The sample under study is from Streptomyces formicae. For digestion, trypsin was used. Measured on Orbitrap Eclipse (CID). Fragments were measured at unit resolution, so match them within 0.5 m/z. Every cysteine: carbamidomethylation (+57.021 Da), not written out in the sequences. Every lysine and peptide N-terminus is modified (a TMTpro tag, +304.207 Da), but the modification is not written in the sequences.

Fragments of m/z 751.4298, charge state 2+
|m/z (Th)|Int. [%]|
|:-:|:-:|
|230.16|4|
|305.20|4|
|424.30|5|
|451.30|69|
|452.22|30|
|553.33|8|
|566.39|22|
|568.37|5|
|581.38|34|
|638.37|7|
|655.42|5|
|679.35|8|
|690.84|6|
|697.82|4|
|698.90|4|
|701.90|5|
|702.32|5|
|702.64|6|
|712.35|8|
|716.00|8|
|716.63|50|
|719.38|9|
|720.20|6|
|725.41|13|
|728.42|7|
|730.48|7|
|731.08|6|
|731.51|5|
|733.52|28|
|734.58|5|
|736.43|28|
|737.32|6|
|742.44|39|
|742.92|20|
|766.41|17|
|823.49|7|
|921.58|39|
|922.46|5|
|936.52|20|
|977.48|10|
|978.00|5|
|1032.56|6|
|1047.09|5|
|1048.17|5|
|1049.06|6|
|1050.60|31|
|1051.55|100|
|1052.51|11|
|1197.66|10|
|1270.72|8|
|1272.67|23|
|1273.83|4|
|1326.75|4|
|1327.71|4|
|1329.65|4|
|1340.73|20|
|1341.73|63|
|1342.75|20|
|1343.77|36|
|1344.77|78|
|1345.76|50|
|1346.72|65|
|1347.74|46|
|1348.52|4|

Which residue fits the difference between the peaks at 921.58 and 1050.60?
The residue mass of glutamate (E) is 129.04, which matches the gap of 129.02.

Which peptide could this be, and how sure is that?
{"FEGQGLDK": "99%"}

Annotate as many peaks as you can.
424.30 (a1); 451.30 (y1); 553.33 (a2); 566.39 (y2); 581.38 (b2); 638.37 (b3); 679.35 (y3); 719.38 (y4-NH3); 736.43 (y4); 737.32 (y4+i); 742.44 (p-H2O^2); 766.41 (b4); 823.49 (b5); 921.58 (y6); 922.46 (y6+i); 936.52 (b6); 1032.56 (y7-H2O); 1050.60 (y7); 1051.55 (b7); 1052.51 (b7+i)

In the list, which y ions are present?
y1, y2, y3, y4, y6 and y7.

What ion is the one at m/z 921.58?
m/z 921.58 is y6: the last 6 residues (GQGLDK), charge 1+.